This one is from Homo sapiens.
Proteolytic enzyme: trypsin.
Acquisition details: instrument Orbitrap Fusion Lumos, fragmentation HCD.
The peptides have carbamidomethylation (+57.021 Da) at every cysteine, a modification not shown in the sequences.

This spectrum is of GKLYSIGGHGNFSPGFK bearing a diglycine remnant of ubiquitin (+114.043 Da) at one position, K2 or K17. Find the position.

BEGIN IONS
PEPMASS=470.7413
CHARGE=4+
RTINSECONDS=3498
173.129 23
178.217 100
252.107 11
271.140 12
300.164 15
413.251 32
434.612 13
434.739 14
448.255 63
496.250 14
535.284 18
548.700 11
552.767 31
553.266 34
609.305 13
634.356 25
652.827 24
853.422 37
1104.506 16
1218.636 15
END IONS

Localization to K2 is in line with b3 at 413.251, y4 at 448.255 and y8 at 853.422; localization to K17 is not. K2 is the site: GK(gg)LYSIGGHGNFSPGFK.

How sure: 0.99
Fragment annotation:
448.255 → y4
853.422 → y8
553.266 → y11^2 13C
413.251 → b3
552.767 → y11^2
652.827 → y13^2
535.284 → y5
1104.506 → y11
300.164 → b2
609.305 → y12^2
252.107 → internal GGH